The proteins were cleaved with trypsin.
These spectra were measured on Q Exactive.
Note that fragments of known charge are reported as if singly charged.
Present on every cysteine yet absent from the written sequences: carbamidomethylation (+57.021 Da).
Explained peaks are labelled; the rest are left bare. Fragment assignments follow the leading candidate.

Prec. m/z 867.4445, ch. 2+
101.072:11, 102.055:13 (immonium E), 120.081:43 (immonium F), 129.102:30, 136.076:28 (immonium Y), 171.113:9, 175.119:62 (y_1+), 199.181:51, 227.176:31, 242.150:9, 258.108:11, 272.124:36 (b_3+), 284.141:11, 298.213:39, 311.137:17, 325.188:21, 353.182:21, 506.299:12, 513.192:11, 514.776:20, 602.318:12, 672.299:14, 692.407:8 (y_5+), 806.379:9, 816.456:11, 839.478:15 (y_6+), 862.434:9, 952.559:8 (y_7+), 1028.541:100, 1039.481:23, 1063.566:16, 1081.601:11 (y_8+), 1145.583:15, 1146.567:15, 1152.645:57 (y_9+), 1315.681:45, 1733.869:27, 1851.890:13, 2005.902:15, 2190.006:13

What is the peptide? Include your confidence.
1. DGVFYAELFEFLKR	0.99

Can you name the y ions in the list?
y1, y5, y6, y7, y8 and y9.

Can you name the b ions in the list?
b3.

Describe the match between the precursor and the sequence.
The expected m/z is 867.4485, making the error -4.6 ppm.